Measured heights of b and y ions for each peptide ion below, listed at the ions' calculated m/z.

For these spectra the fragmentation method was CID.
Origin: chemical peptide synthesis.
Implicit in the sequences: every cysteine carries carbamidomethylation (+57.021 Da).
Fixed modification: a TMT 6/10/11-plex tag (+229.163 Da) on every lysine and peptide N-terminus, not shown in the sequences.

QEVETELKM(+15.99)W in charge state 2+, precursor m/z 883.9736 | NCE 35
708.4109 100 "b8^2"; 781.9286 37 "b9^2"; 715.3824 29 "b4"; 487.2714 28 "b2"; 945.4727 26 "b6"; 586.3398 18 "b3"; 822.4745 18 "y4"; 1052.5648 15 "y6"; 1058.5568 15 "b7"; 1181.6074 14 "y7";
1280.6758 14 "y8"; 358.2288 12 "b1"; 709.3904 12 "y3"; 816.4301 12 "b5"; 1409.7184 9 "y9"; 951.5171 5 "y5"; 1415.8146 3 "b8"; 352.1326 1 "y2"

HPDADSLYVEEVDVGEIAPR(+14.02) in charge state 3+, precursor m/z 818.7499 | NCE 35
1085.0311 100 "b18^2"; 1049.5126 52 "b17^2"; 899.9385 34 "b14^2"; 850.4043 22 "b13^2"; 656.3726 20 "y6"; 992.9705 18 "b16^2"; 928.4492 17 "b15^2"; 286.1874 15 "y2"; 743.3566 13 "b11^2"; 792.8908 13 "b12^2";
357.2245 10 "y3"; 870.4680 8 "y8"; 599.3511 7 "y5"; 470.3085 5 "y4"; 755.4410 5 "y7"; 564.7798 4 "b8^2"; 678.8353 4 "b10^2"; 614.3140 3 "y11^2"; 969.5364 3 "y9"; 765.3729 2 "b5";
845.4384 2 "y15^2"; 1133.5575 2 "b19^2"; 1227.6207 2 "y11"; 801.9223 1 "y14^2"; 1098.5790 1 "y10"; 1128.5522 1 "b8"

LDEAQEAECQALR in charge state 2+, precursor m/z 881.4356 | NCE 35
458.2812 100 "b2"; 1304.5900 83 "y11"; 847.4091 56 "y7"; 915.4621 56 "b6"; 1115.5417 56 "b8"; 1175.5474 55 "y10"; 647.3293 54 "y5"; 587.3238 49 "b3"; 1419.6169 45 "y12"; 786.4195 36 "b5";
986.4992 30 "b7"; 658.3609 27 "b4"; 976.4517 23 "y8"; 1104.5103 22 "y9"; 1587.7522 20 "b12"; 343.2543 18 "b1"; 1474.6681 14 "b11"; 776.3719 13 "y6"; 1403.6310 11 "b10"; 588.2773 8 "y10^2";
1275.5724 8 "b9"; 359.2401 4 "y3"; 487.2987 4 "y4"; 288.2030 1 "y2"

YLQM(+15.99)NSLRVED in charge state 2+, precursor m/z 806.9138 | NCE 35
740.3950 100 "b10^2"; 393.2336 17 "b1"; 506.3176 17 "b2"; 626.3395 17 "b8^2"; 634.3762 17 "b3"

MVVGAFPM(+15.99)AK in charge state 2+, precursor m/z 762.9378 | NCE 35
834.4745 100 "b6"; 691.4010 78 "y4"; 687.4061 69 "b5"; 460.2791 68 "b2"; 559.3475 61 "b3"; 966.5280 56 "y7"; 1065.5964 48 "y8"; 361.2107 36 "b1"; 838.4694 35 "y5"; 616.3690 20 "b4";
1164.6648 19 "y9"; 376.2757 14 "y1"; 909.5065 14 "y6"; 447.3128 10 "y2"; 1078.5626 6 "b8"; 1149.5997 5 "b9"; 594.3483 3 "y3"; 931.5273 2 "b7"

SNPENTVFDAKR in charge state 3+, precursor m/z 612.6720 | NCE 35
590.3378 100 "y8^2"; 302.2106 90 "y3^2"; 703.3855 65 "y10^2"; 831.4486 60 "b11^2"; 657.3405 45 "b4"; 1233.5948 40 "b9"; 431.2452 35 "b2"; 760.4069 30 "y11^2"; 533.3163 15 "y7^2"; 771.3834 15 "b5";
865.5093 15 "y5"; 872.4312 15 "b6"; 266.6920 10 "y2^2"; 317.2022 10 "b1"; 433.2583 10 "y5^2"; 482.7925 10 "y6^2"; 718.4409 10 "y4"; 971.4995 10 "b7"

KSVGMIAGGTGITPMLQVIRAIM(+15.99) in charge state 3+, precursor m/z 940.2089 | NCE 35
816.4814 100 "b13^2"; 765.9575 59 "b12^2"; 709.4155 57 "b11^2"; 1187.6639 56 "y10"; 1288.7115 27 "y11"; 680.9048 25 "b10^2"; 573.3595 19 "b7^2"; 865.0078 14 "b14^2"; 1100.6335 14 "b18^2"; 594.3356 13 "y10^2";
846.4866 12 "y7"; 1327.2867 11 "b22^2"; 630.3809 10 "b9^2"; 718.4280 9 "y6"; 1051.0994 9 "b17^2"; 1270.7446 9 "b21^2"; 1157.1755 8 "b19^2"; 506.2755 7 "y4"; 537.8409 7 "b6^2"; 808.9468 7 "y15^2";
872.9761 7 "y17^2"; 930.5280 7 "b15^2"; 1074.6746 7 "b6"; 481.2989 6 "b5^2"; 601.8702 6 "b8^2"; 961.5905 6 "b5"; 987.0700 6 "b16^2"; 1235.2261 6 "b20^2"; 1259.7546 6 "b9"; 1458.8171 6 "y13";
1631.9554 6 "b13"; 644.8594 5 "y11^2"; 959.5707 5 "y8"; 1023.5491 5 "y20^2"; 1145.7117 5 "b7"; 1202.7332 5 "b8"; 1530.9078 5 "b12"; 619.3596 4 "y5"; 780.4360 4 "y14^2"; 1090.6111 4 "y9";
587.4281 3 "b1"; 674.4601 3 "b2"; 701.4014 3 "y12^2"; 773.5286 3 "b3"; 830.5500 3 "b4"; 929.5181 3 "y18^2"; 1417.8237 3 "b11"; 1673.9077 3 "y16"; 415.7787 2 "b4^2"; 729.9122 2 "y13^2";
995.0383 2 "y19^2"; 1073.0833 2 "y21^2"; 1360.8022 2 "b10"; 1401.7957 2 "y12"; 1559.8647 2 "y14"; 279.1373 1 "y2"; 387.2679 1 "b3^2"; 1744.9448 1 "y17"